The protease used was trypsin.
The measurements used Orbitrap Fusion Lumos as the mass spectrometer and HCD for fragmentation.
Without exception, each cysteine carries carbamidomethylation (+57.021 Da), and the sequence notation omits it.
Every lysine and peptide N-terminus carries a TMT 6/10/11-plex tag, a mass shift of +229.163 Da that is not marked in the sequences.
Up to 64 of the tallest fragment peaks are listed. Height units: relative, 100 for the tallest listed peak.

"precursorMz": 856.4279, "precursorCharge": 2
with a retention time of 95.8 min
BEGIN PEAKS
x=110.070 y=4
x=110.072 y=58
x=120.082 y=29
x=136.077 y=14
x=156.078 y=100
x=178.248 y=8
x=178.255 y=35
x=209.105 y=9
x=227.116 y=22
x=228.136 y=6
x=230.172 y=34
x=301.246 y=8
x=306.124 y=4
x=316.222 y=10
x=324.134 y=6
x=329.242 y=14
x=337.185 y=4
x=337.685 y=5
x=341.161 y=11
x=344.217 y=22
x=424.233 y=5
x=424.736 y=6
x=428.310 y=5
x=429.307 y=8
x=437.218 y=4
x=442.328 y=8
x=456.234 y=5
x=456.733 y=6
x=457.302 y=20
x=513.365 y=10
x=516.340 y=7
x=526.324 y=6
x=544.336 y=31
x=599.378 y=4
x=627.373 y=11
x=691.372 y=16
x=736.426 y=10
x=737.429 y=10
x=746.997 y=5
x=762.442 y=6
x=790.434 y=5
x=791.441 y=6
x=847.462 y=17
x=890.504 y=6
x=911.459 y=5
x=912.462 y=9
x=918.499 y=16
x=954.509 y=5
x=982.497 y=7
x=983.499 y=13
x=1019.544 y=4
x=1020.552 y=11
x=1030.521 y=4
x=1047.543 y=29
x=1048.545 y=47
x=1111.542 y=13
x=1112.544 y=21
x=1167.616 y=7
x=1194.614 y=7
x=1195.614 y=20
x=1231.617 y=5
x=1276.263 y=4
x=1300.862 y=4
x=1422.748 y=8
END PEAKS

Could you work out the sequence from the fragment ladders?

In neutral form, the 2+ precursor at m/z 856.4279 has a mass of 1710.841 Da.

y-ion series, C-terminus onward, starting at 19.018 (water plus a proton):
y1 156.078: +137.060 = H
y2 227.116: +71.038 = A
y3 341.161: +114.045 = N
From the end of the y ladder to the whole peptide (MH+): 1370.69 = residues not identified by this step

Here is the b series, read from the N-terminus and starting from a proton (1.007):
b1 344.217: +343.210 = N with the terminal +229.16
b2 457.302: +113.085 = L/I
b3 544.336: +87.034 = S
b4 691.372: +147.036 = M(+15.99)
b6 911.459: +220.087 = a gap, perhaps G + Y
b7 982.497: +71.038 = A
b8 1111.542: +129.045 = E

Between the cleavages of b 1111.542 and y 341.161, by the precursor mass: 260.15 = a gap, perhaps F + L/I

Together the steps give NLSM[+15.9949](220.087 Da)AE(260.15 Da)NAH, with each open stretch written as its mass. L is written for L/I.

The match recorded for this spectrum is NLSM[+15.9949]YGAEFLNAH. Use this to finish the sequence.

220.087 Da is YG, whose residues add up to 220.085.
260.15 Da is FL, whose residues add up to 260.152.
The peptide's calculated mass is 1710.824 Da.

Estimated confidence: 0.99
Ion assignments: 110.072: imm(H); 120.082: imm(F); 136.077: imm(Y); 156.078: y1; 209.105: y2-18; 227.116: y2; 228.136: internal LN; 230.172: cleaved tag; 316.222: a1; 324.134: y3-17; 341.161: y3; 344.217: b1; 429.307: a2; 437.218: y4-17; 457.302: b2; 516.340: a3; 526.324: b3-18; 544.336: b3; 627.373: b4-64; 691.372: b4; 790.434: b5-64; 847.462: b6-64; 911.459: b6; 918.499: b7-64; 954.509: a7; 982.497: b7; 1047.543: b8-64; 1111.542: b8; 1194.614: b9-64